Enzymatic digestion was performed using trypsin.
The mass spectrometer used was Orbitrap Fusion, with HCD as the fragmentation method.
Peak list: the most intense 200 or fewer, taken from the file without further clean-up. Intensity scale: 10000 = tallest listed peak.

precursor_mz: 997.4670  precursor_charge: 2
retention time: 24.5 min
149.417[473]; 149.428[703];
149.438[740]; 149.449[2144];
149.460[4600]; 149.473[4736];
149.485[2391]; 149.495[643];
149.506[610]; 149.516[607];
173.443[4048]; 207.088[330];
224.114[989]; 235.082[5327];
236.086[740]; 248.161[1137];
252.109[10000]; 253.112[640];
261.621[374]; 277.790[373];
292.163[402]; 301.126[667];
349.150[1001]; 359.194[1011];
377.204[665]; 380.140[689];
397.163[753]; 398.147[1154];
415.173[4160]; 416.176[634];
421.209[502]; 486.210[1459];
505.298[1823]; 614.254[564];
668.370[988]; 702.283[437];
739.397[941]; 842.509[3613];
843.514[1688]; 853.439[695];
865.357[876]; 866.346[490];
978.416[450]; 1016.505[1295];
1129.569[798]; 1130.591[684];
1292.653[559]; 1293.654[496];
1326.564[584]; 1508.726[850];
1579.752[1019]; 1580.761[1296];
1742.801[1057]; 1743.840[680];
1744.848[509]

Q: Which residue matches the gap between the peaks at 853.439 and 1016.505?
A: The interval measures 163.066 and matches tyrosine (Y), residue mass 163.063.

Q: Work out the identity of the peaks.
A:
- y2+ +TK, 248.16
- y3+ +E, 377.20
- y4+ +K, 505.30
- y5+ +Y, 668.37
- y6+ +A, 739.40
- y7+ +N, 853.44
- y8+ +Y, 1016.51
- y10+ +YI, 1292.65
- y12+ +SE, 1508.73
- y13+ +A, 1579.75
- y14+ +Y, 1742.80
- b2+ +NH, 252.11
- b3+ +Y, 415.17
- b4+ +A, 486.21
- b6+ +SE, 702.28
- b7+ +Y, 865.36
- b8+ +I, 978.42
- b11+ +YNA, 1326.56
- y3-H2O+, 359.19
- b2-NH3+, 235.08
- b3-H2O+, 397.16
- b3-NH3+, 398.15
- a2+, 224.11
- int YK, 292.16
- int YNA, 349.15
- int YKE, 421.21
- b2-NH3+ isotope, 236.09
- b2+ isotope, 253.11
- b3+ isotope, 416.18
- y10+ isotope, 1293.65
- y13+ isotope, 1580.76

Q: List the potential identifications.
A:
* NHYASEYIYNAYKETK: almost certain

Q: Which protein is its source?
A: Aldehyde-alcohol dehydrogenase (adhE1, Q184F6), residues 74 to 89.